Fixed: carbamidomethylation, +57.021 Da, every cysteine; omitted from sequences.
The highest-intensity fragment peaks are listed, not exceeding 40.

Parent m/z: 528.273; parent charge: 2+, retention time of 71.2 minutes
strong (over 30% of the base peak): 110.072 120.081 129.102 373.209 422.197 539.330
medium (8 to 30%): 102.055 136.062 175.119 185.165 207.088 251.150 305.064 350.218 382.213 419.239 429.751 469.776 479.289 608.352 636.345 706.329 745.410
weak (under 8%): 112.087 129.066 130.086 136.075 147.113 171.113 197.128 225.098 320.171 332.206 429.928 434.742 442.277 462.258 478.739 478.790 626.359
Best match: VLHS(ph)PPAVR [99%]
Share of listed intensity explained: 70% | Bond coverage: 6 of 8 | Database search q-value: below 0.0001 | Species: Homo sapiens | Stretches of unproven order: P6-V8
Annotated peaks: 110.072 -> immonium H, 112.087 -> immonium R-NH3, 171.113 -> int AV, 175.119 -> y1, 185.165 -> a2, 251.150 -> int LH, 305.064 -> int HS(ph), 332.206 -> b3-H2O, 350.218 -> b3, 373.209 -> y7-H3PO4^2, 419.239 -> b4-H3PO4, 422.197 -> y7^2, 429.751 -> y8-H3PO4^2, 442.277 -> y4, 478.739 -> y8^2, 479.289 -> precursor-H3PO4^2, 539.330 -> y5, 608.352 -> y6-H3PO4, 706.329 -> y6, 745.410 -> y7-H3PO4

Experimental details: The specimen is from Homo sapiens. Sample conditions: health: multiple myeloma; strain: MM.1S; extract: phosphopeptide enrichment (Fe3+-IMAC). Proteins were cut into peptides with trypsin. Acquired on Q Exactive Plus with HCD.